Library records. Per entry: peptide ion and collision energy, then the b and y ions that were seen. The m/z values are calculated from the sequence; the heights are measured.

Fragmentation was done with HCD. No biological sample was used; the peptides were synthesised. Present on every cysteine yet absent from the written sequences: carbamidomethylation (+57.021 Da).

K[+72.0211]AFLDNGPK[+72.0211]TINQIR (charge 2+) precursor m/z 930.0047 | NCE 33
* 175.119[15] [y1]
* 272.160[57] [b2]
* 288.203[8] [y2]
* 416.262[9] [y3]
* 419.229[100] [b3]
* 521.306[4] [y8 2+]
* 530.305[35] [y4]
* 532.313[6] [b4]
* 643.389[20] [y5]
* 647.340[6] [b5]
* 744.436[32] [y6]
* 761.383[3] [b6]
* 786.407[3] [b13 2+]
* 818.404[4] [b7]
* 944.552[3] [y7]
* 1041.605[48] [y8]
* 1098.627[64] [y9]
* 1212.670[51] [y10]
* 1327.696[63] [y11]
* 1329.705[13] [b11]
* 1440.781[31] [y12]
* 1571.806[4] [b13]
* 1587.849[20] [y13]
* 1658.886[7] [y14]

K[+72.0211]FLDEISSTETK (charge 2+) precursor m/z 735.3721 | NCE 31
* 147.113[6] [y1]
* 248.160[4] [y2]
* 348.192[8] [b2]
* 461.276[5] [b3]
* 478.251[1] [y4]
* 565.283[4] [y5]
* 576.303[9] [b4]
* 652.315[100] [y6]
* 705.345[2] [b5]
* 765.399[5] [y7]
* 894.441[5] [y8]
* 1009.468[18] [y9]
* 1122.552[22] [y10]
* 1269.621[1] [y11]

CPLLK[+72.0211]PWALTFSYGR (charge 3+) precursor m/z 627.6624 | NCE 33
* 175.119[16] [y1]
* 232.140[5] [y2]
* 395.204[19] [y3]
* 482.236[59] [y4]
* 629.304[80] [y5]
* 730.352[100] [y6]
* 843.436[89] [y7]
* 853.934[12] [b14 2+]
* 914.473[43] [y8]
* 967.507[4] [b7]
* 1197.605[6] [y10]

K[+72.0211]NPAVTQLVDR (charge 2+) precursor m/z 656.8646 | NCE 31
* 175.119[66] [y1]
* 290.146[3] [y2]
* 315.166[50] [b2]
* 412.219[13] [b3]
* 483.256[12] [b4]
* 499.785[32] [y9 2+]
* 502.298[14] [y4]
* 582.325[4] [b5]
* 630.357[10] [y5]
* 731.405[21] [y6]
* 830.473[30] [y7]
* 901.510[11] [y8]
* 998.563[100] [y9]
* 1112.606[1] [y10]

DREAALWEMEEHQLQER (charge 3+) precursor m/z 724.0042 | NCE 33
* 175.119[87] [y1]
* 304.162[15] [y2]
* 401.178[8] [b3]
* 405.714[53] [y6 2+]
* 421.711[8] [b7 2+]
* 432.220[15] [y3]
* 470.236[10] [y7 2+]
* 472.215[9] [b4]
* 486.233[9] [b8 2+]
* 543.252[29] [b5]
* 545.304[70] [y4]
* 600.277[31] [y9 2+]
* 656.336[100] [b6]
* 664.799[10] [y10 2+]
* 673.363[86] [y5]
* 749.325[25] [b12 2+]
* 757.838[19] [y11 2+]
* 810.422[72] [y6]
* 813.354[18] [b13 2+]
* 842.416[72] [b7]
* 939.464[39] [y7]
* 971.458[81] [b8]
* 1068.507[54] [y8]
* 1102.499[15] [b9]
* 1199.547[27] [y9]
* 1231.541[27] [b10]
* 1328.590[25] [y10]
* 1360.584[41] [b11]

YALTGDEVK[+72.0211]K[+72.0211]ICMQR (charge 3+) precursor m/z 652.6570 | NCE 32
* 175.119[92] [y1]
* 217.613[12] [y3 2+]
* 235.108[100] [b2]
* 303.178[26] [y2]
* 348.192[16] [b3]
* 434.218[89] [y3]
* 449.239[2] [b4]
* 525.261[44] [b9 2+]
* 603.820[5] [y8 2+]
* 725.855[4] [y10 2+]
* 750.330[17] [b7]
* 754.366[6] [y11 2+]
* 849.399[15] [b8]
* 907.449[29] [y6]
* 1249.631[4] [b10]

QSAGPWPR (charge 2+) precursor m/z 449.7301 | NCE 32
* 175.119[91] [y1]
* 216.098[16] [b2]
* 272.172[86] [y2]
* 278.156[83] [y4 2+]
* 287.135[10] [b3]
* 306.666[17] [y5 2+]
* 344.156[3] [b4]
* 385.701[3] [y7 2+]
* 458.251[34] [y3]
* 555.304[99] [y4]
* 612.325[84] [y5]
* 683.362[100] [y6]
* 724.341[12] [b7]
* 770.394[26] [y7]

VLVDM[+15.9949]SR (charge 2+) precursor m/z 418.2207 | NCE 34
* 175.119[30] [y1]
* 213.160[43] [b2]
* 262.151[7] [y2]
* 312.145[1] [y5 2+]
* 409.186[25] [y3]
* 524.213[48] [y4]
* 623.282[100] [y5]
* 736.366[26] [y6]